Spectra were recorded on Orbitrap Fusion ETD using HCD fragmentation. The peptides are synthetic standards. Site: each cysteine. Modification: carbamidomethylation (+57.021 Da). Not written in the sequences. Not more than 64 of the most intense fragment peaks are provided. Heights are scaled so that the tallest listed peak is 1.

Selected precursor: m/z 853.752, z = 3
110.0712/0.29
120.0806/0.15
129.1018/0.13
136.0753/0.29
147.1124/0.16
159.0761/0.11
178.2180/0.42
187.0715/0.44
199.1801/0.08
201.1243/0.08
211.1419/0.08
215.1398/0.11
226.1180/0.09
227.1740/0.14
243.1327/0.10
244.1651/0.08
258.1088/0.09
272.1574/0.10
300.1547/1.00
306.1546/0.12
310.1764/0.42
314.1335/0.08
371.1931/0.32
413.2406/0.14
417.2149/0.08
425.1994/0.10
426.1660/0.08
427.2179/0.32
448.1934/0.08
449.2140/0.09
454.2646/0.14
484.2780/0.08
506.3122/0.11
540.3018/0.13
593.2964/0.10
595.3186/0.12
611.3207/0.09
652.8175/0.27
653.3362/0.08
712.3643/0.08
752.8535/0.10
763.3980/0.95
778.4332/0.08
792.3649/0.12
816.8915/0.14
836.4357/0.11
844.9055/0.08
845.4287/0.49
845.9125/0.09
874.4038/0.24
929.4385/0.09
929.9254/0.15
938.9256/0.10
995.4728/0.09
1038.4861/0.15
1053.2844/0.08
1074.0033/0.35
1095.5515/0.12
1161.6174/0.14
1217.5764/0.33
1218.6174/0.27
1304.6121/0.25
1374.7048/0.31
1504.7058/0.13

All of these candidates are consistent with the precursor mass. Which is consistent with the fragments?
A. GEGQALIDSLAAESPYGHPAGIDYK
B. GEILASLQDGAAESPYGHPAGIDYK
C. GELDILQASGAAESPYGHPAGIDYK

Answer: B (GEILASLQDGAAESPYGHPAGIDYK).

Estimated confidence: 99%
Fragment assignments: 110.0712: immonium H, 129.1018: y1-H2O, 136.0753: immonium Y, 147.1124: y1, 159.0761: a2, 187.0715: b2, 199.1801: int. IL-CO, 201.1243: int. SL, 215.1398: int. EI-CO, 226.1180: int. PAG, 227.1740: int. IL, 243.1327: int. EI, 272.1574: a3, 300.1547: b3, 306.1546: int. HPA, 310.1764: y2, 314.1335: int. ESP, 413.2406: b4, 425.1994: y3, 484.2780: b5, 595.3186: y5, 652.8175: y12++, 752.8535: y14++, 763.3980: y7, 816.8915: y16++, 874.4038: y17++, 929.4385: y18-H2O++, 929.9254: y18-NH3++, 938.9256: b19-NH3++, 1038.4861: y20++, 1074.0033: y21++, 1217.5764: y11, 1304.6121: y12, 1504.7058: y14